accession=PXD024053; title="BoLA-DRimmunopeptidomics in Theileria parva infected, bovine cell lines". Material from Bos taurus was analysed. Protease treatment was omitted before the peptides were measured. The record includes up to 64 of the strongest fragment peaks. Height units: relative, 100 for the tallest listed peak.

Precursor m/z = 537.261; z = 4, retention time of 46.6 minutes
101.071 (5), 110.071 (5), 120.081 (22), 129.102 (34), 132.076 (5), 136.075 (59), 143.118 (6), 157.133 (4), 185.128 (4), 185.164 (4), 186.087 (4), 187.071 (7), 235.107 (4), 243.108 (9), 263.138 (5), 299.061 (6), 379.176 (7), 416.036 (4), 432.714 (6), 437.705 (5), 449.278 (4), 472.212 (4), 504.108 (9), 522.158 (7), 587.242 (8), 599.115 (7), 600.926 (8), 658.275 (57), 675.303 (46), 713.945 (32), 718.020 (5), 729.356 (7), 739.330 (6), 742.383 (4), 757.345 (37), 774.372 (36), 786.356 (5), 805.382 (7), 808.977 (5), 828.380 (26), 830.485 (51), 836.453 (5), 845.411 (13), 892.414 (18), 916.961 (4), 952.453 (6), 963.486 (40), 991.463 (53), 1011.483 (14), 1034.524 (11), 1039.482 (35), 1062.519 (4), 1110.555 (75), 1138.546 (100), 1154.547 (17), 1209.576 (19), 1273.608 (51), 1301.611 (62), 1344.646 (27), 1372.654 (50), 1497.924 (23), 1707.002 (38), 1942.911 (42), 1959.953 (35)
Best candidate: REEKDAYVFYAVARDEQG (90%)
Formula: C94H140N26O32; Bond coverage: 7 of 17; Organism: Bos taurus
Assignments: immonium Q (101.071), immonium F (120.081), immonium Y (136.075), y2-H2O (186.087), y2-NH3 (187.071), int. AY (235.107), b4-H2O++ (263.138), y7-NH3++ (379.176), b7-H2O++ (437.705), int. ARDE (472.212), y5-NH3 (587.242), y6-NH3 (658.275), y6 (675.303), b6 (729.356), y7-NH3 (757.345), y7 (774.372), y8-NH3 (828.380), y8 (845.411), b7 (892.414), a9 (1110.555), b9 (1138.546), b10 (1301.611), a11 (1344.646), b11 (1372.654), b16 (1942.911)